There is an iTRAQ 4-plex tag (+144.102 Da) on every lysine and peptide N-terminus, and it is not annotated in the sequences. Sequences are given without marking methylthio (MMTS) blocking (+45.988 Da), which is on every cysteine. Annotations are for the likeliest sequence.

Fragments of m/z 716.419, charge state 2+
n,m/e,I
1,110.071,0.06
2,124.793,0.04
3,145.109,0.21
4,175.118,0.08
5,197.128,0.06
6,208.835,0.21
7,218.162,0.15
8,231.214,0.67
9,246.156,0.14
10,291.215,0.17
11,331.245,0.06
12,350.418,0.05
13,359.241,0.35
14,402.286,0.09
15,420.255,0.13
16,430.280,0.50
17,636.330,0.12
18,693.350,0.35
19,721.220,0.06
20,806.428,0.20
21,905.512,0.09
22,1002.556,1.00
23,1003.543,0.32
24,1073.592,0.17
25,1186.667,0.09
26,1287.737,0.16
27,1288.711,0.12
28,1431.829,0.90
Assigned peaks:
291.215: y1 +K
420.255: y2 +E
636.330: y4 +SE
693.350: y5 +G
806.428: y6 +L
905.512: y7 +V
1002.556: y8 +P
1073.592: y9 +A
1186.667: y10 +L
246.156: b1 +T
359.241: b2 +L
430.280: b3 +A
218.162: a1
331.245: a2
402.286: a3
1431.829: precursor
197.128: int. PV
145.109: whole tag
Top hit: TLAPVLGSEEK
Certainty: firm, 99%
Next best: none found
Elemental formula: C58[13C]6H110N14[15N]2O20
Monoisotopic mass: 1430.8224 Da
Backbone bonds with an ion: 9 of 10
Stretches of unproven order: S8-E9

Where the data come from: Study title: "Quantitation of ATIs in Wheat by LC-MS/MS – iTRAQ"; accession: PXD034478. The study's record names Triticum aestivum and Triticum turgidum subsp. durum. Amylase/trypsin inhibitors (ATIs) were silenced in common wheat (Bobwhite, by RNAi) and durum wheat (Svevo, by CRISPR-Cas9 editing), and controls and silenced lines were compared by several LC-MS/MS quantitation approaches. In this iTRAQ dataset each durum or common wheat repetition combined the control cultivar (two channels) and one silenced line (two channels) in a 4-plex, fractionated into 12 high-pH fractions. Experimental condition: material: wholemeal flour (grain); extract: total extractable protein (50% 1-propanol, Tris-HCl, DTT), tryptic peptides; itraq mix: control cultivar (114, 116) and ATI-silenced line (115, 117). The enzyme used for digestion was trypsin. Data were collected on Q Exactive HF.